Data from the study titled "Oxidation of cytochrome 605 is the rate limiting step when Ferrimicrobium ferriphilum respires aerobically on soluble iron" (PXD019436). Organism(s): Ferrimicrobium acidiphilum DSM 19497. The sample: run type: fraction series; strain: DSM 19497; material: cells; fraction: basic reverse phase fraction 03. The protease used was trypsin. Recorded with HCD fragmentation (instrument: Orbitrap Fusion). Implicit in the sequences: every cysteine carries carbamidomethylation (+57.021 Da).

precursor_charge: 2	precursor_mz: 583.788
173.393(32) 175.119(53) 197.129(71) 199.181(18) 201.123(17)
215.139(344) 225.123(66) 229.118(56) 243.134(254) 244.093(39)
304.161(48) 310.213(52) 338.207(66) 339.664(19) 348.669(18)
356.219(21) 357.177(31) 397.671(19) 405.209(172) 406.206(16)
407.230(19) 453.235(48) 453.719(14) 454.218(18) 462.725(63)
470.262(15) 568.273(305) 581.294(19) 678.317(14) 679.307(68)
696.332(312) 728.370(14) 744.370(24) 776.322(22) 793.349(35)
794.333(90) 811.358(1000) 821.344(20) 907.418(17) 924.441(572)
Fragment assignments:
175.119	y1 +R
304.161	y2 +E
405.209	y3 +T
568.273	y4 +Y
696.332	y5 +Q
348.669	y5 2+
811.358	y6 +D
924.441	y7 +I
462.725	y7 2+
243.134	b2 +EL
356.219	b3 +I
678.317	y5-H2O
679.307	y5-NH3
339.664	y5-H2O 2+
793.349	y6-H2O
794.333	y6-NH3
397.671	y6-NH3 2+
907.418	y7-NH3
453.719	y7-H2O 2+
225.123	b2-H2O
338.207	b3-H2O
453.235	b4-H2O
581.294	b5-H2O
215.139	a2
201.123	internal ID-CO
229.118	internal ID
244.093	internal DQ
357.177	internal IDQ
470.262	internal LIDQ
Best candidate: ELIDQYTER
How sure: very high
Mods: none
Explained intensity: 93%
Bond coverage: 7 of 8
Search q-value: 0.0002
Taxon: Ferrimicrobium acidiphilum